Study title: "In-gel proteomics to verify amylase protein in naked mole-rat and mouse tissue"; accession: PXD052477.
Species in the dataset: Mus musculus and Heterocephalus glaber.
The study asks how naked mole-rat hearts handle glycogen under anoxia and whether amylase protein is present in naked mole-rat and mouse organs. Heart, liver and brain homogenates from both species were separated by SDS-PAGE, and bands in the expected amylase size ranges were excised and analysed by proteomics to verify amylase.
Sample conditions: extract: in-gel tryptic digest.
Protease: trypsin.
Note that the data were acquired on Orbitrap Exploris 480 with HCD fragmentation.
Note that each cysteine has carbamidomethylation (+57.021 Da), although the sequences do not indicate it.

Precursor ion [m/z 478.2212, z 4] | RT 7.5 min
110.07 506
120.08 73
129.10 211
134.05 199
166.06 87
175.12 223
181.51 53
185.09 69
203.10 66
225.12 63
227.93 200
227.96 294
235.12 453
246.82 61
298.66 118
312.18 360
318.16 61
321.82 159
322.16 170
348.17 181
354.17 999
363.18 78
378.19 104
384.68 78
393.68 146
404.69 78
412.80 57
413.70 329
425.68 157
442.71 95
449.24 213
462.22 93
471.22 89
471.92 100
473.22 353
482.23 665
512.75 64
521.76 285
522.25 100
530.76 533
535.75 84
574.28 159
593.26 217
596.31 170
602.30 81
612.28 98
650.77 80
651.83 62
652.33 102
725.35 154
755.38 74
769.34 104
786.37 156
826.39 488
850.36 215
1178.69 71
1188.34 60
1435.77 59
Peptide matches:
1. M(+15.99)EKDKSDPHTEFHHR - 0.99
Calculated mass: 1908.8537 Da; Share of listed intensity explained: 69%; Observed mass: 1908.856 Da
Ions assigned: imm H (110.07), imm F (120.08), y1+ (175.12), y3++ (225.12), internal PH (235.12), y4++ (298.66), y2+ (312.18), y7+++ (321.82), y7+++ M+1 (322.16), y8+++ (354.17), y6-H2O++ (404.69), y6++ (413.70), b7++ (425.68), y3+ (449.24), precursor-CH4SO++++ (462.22), y7-H2O++ (473.22), y7++ (482.23), y8-H2O++ (521.76), y8-NH3++ (522.25), y8++ (530.76), b10++ (593.26), y4+ (596.31), y5+ (725.35), b7-CH4SO+ (786.37), y6+ (826.39), b7+ (850.36)